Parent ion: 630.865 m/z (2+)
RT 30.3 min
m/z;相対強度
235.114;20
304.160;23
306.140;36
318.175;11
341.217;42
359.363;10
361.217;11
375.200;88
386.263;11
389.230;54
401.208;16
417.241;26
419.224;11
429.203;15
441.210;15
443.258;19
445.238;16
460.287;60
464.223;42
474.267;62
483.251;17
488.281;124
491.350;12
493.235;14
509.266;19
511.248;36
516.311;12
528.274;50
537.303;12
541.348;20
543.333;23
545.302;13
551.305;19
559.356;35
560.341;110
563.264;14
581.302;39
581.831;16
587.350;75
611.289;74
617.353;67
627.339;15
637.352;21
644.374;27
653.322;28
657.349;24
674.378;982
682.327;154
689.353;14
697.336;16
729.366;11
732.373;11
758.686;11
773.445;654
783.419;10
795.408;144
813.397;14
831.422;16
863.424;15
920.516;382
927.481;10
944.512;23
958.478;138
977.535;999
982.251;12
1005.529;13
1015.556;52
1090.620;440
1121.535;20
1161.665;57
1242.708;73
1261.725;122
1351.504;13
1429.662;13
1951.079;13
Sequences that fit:
#1 VAIGFVGGSNLVK - 99%
Modified residues: none | Formula: C58H97N15O16 | Theoretical neutral mass: 1259.7238 Da | Matched intensity: 70% | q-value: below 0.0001 | Observed mass: 1259.715 Da | Order taken from the database: S9-L11, V12-K13
Marked peaks: {"b4": 341.22, "a5": 460.29, "b5": 488.28, "y11-NH3++": 537.30, "a6": 559.36, "y5": 560.34, "b6": 587.35, "y6": 617.35, "b7": 644.37, "y7-NH3": 657.35, "y7": 674.38, "y8": 773.45, "y9": 920.52, "y10": 977.54, "b11": 1015.56, "y11": 1090.62, "y12": 1161.67}

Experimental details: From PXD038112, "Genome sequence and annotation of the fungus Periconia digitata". The material is from Periconia digitata. Recorded for this sample: strain: Y3 (CNCM I-4278); material: mycelium. Protein digestion was performed with trypsin. Mass spectrometer: timsTOF Pro.